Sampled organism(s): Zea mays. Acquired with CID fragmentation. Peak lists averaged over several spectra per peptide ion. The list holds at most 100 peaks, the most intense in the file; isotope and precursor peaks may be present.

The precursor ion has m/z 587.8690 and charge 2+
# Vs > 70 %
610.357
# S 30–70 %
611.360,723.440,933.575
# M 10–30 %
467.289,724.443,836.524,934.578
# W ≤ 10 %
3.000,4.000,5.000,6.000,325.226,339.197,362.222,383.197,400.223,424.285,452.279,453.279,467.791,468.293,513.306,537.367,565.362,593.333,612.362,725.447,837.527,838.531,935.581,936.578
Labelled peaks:
400.223 y4
513.306 y5
610.357 y6
723.440 y7
362.222 y7^2+
836.524 y8
933.575 y9
467.289 y9^2+
339.197 b4
452.279 b5
565.362 b6
383.197 y4-NH3
593.333 y6-NH3
424.285 a5
537.367 a6
453.279 b5 M+1
467.791 y9^2+ M+1
468.293 y9^2+ M+2
611.360 y6 M+1
612.362 y6 M+2
724.443 y7 M+1
725.447 y7 M+2
837.527 y8 M+1
838.531 y8 M+2
934.578 y9 M+1
935.581 y9 M+2
936.578 y9 M+3
Top candidate: AGIPLLPLPGAR (secure)
Molecular formula: C55H95N15O13; Share of listed intensity explained: 99%; Bonds covered: 6 of 11; Order not shown by the fragments: A1-I3, P9-R12